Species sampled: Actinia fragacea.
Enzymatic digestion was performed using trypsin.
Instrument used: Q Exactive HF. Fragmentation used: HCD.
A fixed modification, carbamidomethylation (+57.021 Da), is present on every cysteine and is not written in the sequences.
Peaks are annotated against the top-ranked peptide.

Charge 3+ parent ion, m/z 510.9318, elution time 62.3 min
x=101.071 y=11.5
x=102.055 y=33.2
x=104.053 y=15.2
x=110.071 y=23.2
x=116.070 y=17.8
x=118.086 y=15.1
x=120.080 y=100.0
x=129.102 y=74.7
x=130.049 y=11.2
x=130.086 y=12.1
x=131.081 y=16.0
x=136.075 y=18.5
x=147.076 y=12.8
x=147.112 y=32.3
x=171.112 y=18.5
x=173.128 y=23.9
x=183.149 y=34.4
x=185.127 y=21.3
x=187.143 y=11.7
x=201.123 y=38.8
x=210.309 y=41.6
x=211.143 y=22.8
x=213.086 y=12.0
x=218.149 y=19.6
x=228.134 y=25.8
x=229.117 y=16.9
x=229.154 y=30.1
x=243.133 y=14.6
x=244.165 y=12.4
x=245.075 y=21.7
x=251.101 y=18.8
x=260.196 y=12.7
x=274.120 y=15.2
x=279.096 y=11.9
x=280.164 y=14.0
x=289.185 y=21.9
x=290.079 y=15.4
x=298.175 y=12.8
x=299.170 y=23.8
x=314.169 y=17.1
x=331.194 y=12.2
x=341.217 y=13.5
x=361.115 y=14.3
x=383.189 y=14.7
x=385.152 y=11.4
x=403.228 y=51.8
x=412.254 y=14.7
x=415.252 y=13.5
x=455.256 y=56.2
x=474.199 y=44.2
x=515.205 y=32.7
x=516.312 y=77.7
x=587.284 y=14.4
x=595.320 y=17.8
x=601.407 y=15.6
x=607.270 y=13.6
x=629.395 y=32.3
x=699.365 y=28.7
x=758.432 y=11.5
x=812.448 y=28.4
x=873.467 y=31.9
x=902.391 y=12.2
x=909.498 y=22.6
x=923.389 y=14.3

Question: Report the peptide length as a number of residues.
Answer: It has 14 residues.

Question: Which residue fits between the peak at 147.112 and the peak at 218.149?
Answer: The observed gap, 71.037, agrees with the residue mass of alanine (A), 71.037.

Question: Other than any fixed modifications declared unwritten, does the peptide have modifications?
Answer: Negative.

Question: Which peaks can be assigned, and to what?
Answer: y5 516.312 | y1-H2O 129.102 | y4 403.228 | b4 474.199 | y2-NH3 201.123 | imm E 102.055 | y1 147.112 | y6 629.395 | y8 873.467 | internal-INA 299.170 | y3 289.185 | b2 185.127 | y2 218.149 | b3 314.169 | internal-LINA 412.254 | b5 587.284 | internal-AEC 361.115 | internal-LIN 341.217 | b8 902.391 | y1-NH3 130.086 | y7 758.432

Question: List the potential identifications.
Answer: IAECLADELINAAK
Reliability: confident, 99%

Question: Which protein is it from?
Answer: 40S ribosomal protein S5 (LOC116308666, A0A6P8J4M8, Actinia tenebrosa), residues 194 to 207.

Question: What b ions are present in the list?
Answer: b2, b3, b4, b5 and b8.

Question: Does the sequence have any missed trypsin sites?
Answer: None present.